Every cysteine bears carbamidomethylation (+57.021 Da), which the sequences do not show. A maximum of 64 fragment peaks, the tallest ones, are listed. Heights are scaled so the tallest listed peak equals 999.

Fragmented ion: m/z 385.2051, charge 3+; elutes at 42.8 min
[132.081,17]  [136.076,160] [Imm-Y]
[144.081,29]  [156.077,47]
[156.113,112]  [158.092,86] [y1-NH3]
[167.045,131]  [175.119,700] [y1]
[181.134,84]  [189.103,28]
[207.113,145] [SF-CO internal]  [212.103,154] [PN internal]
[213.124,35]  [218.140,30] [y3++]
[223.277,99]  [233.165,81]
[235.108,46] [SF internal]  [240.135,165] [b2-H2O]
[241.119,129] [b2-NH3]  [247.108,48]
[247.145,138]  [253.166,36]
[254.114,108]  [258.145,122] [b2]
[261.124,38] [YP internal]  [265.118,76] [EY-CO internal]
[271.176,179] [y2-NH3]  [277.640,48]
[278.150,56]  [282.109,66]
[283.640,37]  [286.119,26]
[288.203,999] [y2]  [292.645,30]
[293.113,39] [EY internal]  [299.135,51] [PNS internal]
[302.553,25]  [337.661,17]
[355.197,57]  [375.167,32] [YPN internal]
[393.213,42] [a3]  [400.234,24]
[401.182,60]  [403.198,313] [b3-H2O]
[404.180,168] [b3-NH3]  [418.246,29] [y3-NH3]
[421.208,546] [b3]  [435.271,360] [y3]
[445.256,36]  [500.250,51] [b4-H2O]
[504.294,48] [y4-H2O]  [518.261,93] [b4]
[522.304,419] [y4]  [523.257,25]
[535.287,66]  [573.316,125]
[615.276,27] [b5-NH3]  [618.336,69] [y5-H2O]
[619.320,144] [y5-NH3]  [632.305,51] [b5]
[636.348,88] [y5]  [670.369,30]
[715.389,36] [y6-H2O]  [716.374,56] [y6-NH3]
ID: KEYPNSFIR (confidence 0.99)
Chemical formula: C53H80N14O15 | Monoisotopic mass: 1152.5928 Da | Matched intensity: 77% | Bond coverage: 7 of 8 | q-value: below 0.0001 | From protein: Ribulose bisphosphate carboxylase small subunit, chloroplastic (RBCS, A0A151T097) | Residues: 147-155

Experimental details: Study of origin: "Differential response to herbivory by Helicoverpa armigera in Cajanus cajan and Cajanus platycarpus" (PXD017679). Sample from Cajanus cajan. The sample: material: leaf. The protease here was trypsin. MS/MS acquired on Q Exactive HF.